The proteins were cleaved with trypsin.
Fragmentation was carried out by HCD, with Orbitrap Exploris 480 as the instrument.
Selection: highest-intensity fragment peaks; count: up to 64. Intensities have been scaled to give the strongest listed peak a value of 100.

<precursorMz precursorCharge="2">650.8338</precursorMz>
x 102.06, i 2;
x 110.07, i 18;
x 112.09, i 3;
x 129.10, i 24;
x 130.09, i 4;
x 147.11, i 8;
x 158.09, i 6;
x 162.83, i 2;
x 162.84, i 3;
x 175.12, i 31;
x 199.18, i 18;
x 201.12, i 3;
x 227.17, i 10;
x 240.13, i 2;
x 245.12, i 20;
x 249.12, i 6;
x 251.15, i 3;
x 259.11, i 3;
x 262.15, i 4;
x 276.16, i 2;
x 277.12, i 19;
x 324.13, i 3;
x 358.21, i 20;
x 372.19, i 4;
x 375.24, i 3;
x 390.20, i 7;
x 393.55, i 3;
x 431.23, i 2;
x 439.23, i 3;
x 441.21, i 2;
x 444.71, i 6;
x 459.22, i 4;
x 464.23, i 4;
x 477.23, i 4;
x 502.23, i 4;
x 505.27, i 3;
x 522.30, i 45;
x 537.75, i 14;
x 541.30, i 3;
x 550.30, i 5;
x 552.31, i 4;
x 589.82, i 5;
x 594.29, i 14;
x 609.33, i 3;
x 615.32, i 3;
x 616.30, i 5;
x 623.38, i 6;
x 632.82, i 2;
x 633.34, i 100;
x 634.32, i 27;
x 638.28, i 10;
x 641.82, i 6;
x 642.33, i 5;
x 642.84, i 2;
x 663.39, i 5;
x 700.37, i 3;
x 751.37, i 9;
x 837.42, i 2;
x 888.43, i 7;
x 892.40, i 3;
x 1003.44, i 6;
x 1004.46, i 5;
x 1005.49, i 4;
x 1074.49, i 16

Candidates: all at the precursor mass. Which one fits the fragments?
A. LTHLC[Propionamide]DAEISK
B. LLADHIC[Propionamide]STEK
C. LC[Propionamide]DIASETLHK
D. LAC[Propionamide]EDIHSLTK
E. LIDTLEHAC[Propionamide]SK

B, i.e. LLADHIC[Propionamide]STEK.

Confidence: very likely
What each peak is: imm. E = 102.06; imm. H = 110.07; y1-H2O = 129.10; y1-NH3 = 130.09; y1 = 147.11; a2 = 199.18; b2 = 227.17; y2 = 276.16; int ADH = 324.13; y7++ = 444.71; y4 = 464.23; y8++ = 502.23; a5 = 522.30; y9++ = 537.75; b5 = 550.30; y10++ = 594.29; y5 = 638.28; prec-H2O++ = 641.82; prec-NH3++ = 642.33; b6 = 663.39; y6 = 751.37; b7 = 837.42; y7 = 888.43; y8 = 1003.44; y9 = 1074.49